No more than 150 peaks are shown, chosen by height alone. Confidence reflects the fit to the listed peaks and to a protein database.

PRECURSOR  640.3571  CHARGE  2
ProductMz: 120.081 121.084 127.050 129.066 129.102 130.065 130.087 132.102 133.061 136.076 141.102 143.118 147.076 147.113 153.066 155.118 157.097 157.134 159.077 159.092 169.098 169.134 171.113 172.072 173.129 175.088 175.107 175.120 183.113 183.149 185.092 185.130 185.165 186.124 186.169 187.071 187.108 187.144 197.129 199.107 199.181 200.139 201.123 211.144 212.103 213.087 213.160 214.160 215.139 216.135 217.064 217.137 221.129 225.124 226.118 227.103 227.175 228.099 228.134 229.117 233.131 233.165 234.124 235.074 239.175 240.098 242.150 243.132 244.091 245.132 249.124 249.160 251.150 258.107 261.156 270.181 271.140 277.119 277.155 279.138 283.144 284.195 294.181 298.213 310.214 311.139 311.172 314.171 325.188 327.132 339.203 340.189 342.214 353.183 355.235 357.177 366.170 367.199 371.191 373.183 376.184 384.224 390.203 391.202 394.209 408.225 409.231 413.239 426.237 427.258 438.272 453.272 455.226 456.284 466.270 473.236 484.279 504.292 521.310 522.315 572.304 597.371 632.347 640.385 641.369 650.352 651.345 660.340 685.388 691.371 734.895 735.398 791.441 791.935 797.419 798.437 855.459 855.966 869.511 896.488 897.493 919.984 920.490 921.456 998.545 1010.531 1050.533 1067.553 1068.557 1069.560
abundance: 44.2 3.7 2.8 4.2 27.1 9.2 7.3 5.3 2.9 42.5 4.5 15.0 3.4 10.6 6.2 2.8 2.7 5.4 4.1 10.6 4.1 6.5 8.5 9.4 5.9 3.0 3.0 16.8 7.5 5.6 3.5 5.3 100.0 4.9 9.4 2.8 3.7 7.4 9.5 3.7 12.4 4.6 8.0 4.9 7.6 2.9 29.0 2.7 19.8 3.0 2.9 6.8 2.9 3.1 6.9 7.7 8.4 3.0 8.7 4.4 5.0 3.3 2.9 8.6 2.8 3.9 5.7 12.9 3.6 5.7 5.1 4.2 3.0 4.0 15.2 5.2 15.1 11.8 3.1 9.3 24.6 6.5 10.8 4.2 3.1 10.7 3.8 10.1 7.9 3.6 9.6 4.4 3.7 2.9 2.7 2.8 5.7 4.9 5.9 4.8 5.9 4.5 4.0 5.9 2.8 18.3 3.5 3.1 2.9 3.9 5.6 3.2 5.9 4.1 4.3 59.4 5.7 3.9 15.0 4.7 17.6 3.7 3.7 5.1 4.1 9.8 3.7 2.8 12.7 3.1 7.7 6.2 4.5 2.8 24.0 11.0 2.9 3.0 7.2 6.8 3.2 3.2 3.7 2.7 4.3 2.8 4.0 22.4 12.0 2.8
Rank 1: LVGNVFELNFK - 99%
PTMs: none | Formula: C61H94N14O16 | Calculated monoisotopic mass: 1278.6972 Da | Precursor error: +1.9 ppm | Backbone bonds with an ion: 9 of 10 | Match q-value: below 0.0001 | Taxon: Mus musculus | Order not fixed by the main ion series: L1-V2
Peak identities:
m/z 120.081: imm. F
m/z 121.084: imm. F isotope
m/z 129.102: y1-H2O+
m/z 130.087: y1-NH3+
m/z 147.113: y1+
m/z 185.165: a2+
m/z 186.169: a2+ isotope
m/z 213.160: b2+
m/z 270.181: b3+
m/z 271.140: VGN internal
m/z 277.155: y2-NH3+
m/z 294.181: y2+
m/z 357.177: ELN internal
m/z 367.199: b4-NH3+
m/z 376.184: VFE internal
m/z 384.224: b4+
m/z 390.203: FEL internal
m/z 391.202: y3-NH3+
m/z 408.225: y3+
m/z 409.231: y3+ isotope
m/z 466.270: b5-NH3+
m/z 521.310: y4+
m/z 522.315: y4+ isotope
m/z 632.347: y5-H2O+
m/z 650.352: y5+
m/z 797.419: y6+
m/z 855.459: b8-NH3+
m/z 896.488: y7+
m/z 897.493: y7+ isotope
m/z 1010.531: y8+
m/z 1050.533: y9-NH3+
m/z 1067.553: y9+
m/z 1068.557: y9+ isotope
m/z 1069.560: y9+ 2nd isotope

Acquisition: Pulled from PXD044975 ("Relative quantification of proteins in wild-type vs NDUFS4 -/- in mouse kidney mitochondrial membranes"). Species: Mus musculus. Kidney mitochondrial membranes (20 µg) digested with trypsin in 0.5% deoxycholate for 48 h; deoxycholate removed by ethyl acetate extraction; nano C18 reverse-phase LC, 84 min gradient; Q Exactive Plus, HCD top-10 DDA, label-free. Recorded for this sample: material: kidney mitochondrial membranes; genotype: wild type; health: healthy; time: age 4-5 weeks. Proteolysis: trypsin. Tandem mass spectra were obtained by HCD.